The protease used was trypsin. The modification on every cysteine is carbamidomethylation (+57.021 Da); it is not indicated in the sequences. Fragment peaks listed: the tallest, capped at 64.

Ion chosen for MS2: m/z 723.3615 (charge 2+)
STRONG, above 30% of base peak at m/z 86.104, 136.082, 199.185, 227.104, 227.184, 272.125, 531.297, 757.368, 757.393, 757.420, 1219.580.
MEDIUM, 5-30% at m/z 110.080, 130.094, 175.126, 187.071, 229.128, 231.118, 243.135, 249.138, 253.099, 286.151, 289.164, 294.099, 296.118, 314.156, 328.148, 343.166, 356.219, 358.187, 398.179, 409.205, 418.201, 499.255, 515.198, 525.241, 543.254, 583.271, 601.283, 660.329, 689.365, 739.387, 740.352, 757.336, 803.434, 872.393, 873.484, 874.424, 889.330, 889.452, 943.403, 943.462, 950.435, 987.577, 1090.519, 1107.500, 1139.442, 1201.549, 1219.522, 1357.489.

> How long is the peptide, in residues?
Length: 12 residues.

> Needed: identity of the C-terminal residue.
The residue is arginine (R).

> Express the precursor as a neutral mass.
1444.708 Da, found by subtracting 1.00728 from the m/z and multiplying the difference by 2.

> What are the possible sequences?
IIEFADPEIENR
Probability: 0.99
Next best: none in contention

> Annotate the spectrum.
175.126 y1+ | 199.185 a2+ | 227.184 b2+ | 272.125 y2-NH3+ | 289.164 y2+ | 356.219 b3+ | 418.201 y3+ | 531.297 y4+ | 583.271 internal PEIEN | 601.283 y10-H2O++ | 660.329 y5+ | 689.365 b6+ | 739.387 y6-H2O+ | 740.352 y6-NH3+ | 757.393 y6+ | 872.393 y7+ | 943.462 y8+ | 1090.519 y9+ | 1201.549 y10-H2O+ | 1219.580 y10+

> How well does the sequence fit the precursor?
m/z (calc) = 723.3672; error = -7.9 ppm.

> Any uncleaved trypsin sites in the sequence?
Missed sites: 0.